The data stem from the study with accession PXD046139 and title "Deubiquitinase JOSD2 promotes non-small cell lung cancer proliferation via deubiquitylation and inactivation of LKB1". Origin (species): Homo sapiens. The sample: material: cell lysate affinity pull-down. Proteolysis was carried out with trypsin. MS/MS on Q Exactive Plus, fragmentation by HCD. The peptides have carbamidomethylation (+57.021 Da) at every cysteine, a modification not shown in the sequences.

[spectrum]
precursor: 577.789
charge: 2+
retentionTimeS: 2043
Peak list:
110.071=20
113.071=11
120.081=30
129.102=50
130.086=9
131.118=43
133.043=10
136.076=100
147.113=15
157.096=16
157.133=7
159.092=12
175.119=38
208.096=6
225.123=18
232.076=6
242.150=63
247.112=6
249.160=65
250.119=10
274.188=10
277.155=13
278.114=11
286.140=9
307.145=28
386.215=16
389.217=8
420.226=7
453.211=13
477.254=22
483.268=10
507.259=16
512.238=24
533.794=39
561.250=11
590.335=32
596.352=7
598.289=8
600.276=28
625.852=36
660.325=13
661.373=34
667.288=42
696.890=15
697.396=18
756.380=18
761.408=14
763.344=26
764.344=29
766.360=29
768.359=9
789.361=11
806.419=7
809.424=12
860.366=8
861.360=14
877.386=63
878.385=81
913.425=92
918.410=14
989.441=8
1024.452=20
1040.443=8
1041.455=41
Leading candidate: IQFVCSLCK
Confidence: 99%
Other contenders: none close
Mods: only the fixed ones | Molecular formula: C50H83N13O14S2 | Monoisotopic mass: 1153.5624 Da | Bonds covered: 7 of 8 | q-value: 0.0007 | Source protein: A-kinase anchor protein 8-like (AKAP8L, Q9ULX6) | Protein positions: 387-395 | Neutral mass: 1153.563 Da | Stretches of unproven order: I1-Q2
Ion assignments:
913.425: y7
242.150: b2
129.102: y1-H2O
667.288: y5
120.081: imm(F)
766.360: y6
307.145: y2
512.238: y8-H2O(2+)
1024.452: y8-NH3
225.123: b2-NH3
507.259: y4
147.113: y1
133.043: imm(C(cam))
130.086: y1-NH3
389.217: b3
420.226: y3